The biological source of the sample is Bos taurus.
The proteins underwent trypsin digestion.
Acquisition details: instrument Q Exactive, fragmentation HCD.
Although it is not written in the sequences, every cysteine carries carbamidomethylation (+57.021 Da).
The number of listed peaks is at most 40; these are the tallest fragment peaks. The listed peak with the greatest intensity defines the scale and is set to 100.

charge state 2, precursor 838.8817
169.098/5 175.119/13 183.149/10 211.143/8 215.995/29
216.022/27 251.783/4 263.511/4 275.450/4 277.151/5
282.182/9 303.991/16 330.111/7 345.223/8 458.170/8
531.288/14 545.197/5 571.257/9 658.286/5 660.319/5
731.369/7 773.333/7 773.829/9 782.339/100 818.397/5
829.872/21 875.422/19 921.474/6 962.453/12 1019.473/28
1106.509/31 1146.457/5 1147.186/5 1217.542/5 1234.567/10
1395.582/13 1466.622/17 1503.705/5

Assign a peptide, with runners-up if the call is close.
#1 IPACQ[+0.9840]SGSGSAEGEAVR, 0.99

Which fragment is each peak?
782.339	y16^2
1106.509	y12
1019.473	y11
829.872	p-H2O^2
875.422	y9
1466.622	y15
531.288	y5
1395.582	y14
175.119	y1
962.453	y10
183.149	a2
773.829	y16-NH3^2
571.257	b5
282.182	b3
345.223	y3
211.143	b2
458.170	internal PACQ[+0.9840]
731.369	y7
773.333	y16-H2O^2
658.286	b6
1217.542	y13-H2O
169.098	internal PA
818.397	y8

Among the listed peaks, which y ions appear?
y1, y3, y5, y7, y8, y9, y10, y11, y12, y14, y15 and y16.

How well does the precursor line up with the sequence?
Calculated m/z: 838.8809; error: +1.0 ppm.

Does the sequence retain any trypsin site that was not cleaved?
No missed sites.

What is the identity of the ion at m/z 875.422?
m/z 875.422 is y9: the last 9 residues (GSAEGEAVR), charge 1+.